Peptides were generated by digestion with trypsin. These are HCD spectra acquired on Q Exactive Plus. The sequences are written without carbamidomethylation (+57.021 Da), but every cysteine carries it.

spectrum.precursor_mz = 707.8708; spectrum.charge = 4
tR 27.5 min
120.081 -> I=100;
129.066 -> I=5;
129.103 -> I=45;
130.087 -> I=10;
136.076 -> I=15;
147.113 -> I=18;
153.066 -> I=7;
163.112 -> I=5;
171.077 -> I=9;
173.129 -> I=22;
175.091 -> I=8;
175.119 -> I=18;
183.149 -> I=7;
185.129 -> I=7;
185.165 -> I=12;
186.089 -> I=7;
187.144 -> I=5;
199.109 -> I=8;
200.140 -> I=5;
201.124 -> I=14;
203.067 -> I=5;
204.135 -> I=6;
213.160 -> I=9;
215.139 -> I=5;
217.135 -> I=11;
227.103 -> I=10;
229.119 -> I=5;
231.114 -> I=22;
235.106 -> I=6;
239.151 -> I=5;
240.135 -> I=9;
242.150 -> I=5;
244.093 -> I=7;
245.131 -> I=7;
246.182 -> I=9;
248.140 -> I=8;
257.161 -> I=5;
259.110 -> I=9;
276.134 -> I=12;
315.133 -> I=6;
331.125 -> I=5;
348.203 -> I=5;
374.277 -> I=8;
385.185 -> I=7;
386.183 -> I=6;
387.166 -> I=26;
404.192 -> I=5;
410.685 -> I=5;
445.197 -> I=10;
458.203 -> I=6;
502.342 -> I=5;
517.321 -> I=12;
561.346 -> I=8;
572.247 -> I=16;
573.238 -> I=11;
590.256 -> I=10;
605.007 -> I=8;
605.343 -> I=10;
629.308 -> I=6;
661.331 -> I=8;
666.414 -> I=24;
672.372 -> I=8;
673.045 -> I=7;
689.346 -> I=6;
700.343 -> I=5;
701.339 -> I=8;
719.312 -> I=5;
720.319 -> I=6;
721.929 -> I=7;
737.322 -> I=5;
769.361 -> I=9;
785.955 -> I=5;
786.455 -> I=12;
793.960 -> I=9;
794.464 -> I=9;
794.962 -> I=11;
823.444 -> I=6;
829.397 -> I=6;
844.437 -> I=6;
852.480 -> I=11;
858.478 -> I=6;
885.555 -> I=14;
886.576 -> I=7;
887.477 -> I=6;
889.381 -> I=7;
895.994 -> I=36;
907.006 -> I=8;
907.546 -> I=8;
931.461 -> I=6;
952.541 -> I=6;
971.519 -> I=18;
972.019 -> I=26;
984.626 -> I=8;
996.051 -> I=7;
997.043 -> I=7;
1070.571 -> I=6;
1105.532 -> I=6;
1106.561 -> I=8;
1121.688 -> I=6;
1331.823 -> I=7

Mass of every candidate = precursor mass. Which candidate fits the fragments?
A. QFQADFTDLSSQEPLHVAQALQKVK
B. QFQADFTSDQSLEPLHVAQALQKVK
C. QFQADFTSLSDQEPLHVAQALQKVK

Choose C, QFQADFTSLSDQEPLHVAQALQKVK. Per candidate, the matched b and y ions number 16 for A, 16 for B and 19 for C.

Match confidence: 99%
Fragment annotation: immonium F = 120.081; y1-H2O = 129.103; y1-NH3 = 130.087; y1 = 147.113; internal SL-CO = 173.129; internal AL = 185.129; internal EP-CO = 199.109; internal SL = 201.124; internal SD = 203.067; internal EP = 227.103; internal LQ = 242.150; internal DQ = 244.093; y2 = 246.182; a2 = 248.140; internal QK = 257.161; b2-NH3 = 259.110; b2 = 276.134; internal QAD = 315.133; internal SDQ = 331.125; internal PLH = 348.203; y3 = 374.277; b3-H2O = 386.183; b3-NH3 = 387.166; b3 = 404.192; b4-NH3 = 458.203; y4 = 502.342; y10 2+ = 561.346; b5-H2O = 572.247; b5-NH3 = 573.238; b5 = 590.256; y12 2+ = 666.414; b6-H2O = 719.312; y13-H2O 2+ = 721.929; b6 = 737.322; y14-H2O 2+ = 785.955; y14-NH3 2+ = 786.455; y14 2+ = 794.962; y15 2+ = 852.480; y8 = 885.555; y16-NH3 2+ = 887.477; y16 2+ = 895.994; y17 2+ = 952.541; y9 = 984.626; y18 2+ = 996.051; y10 = 1121.688; y12 = 1331.823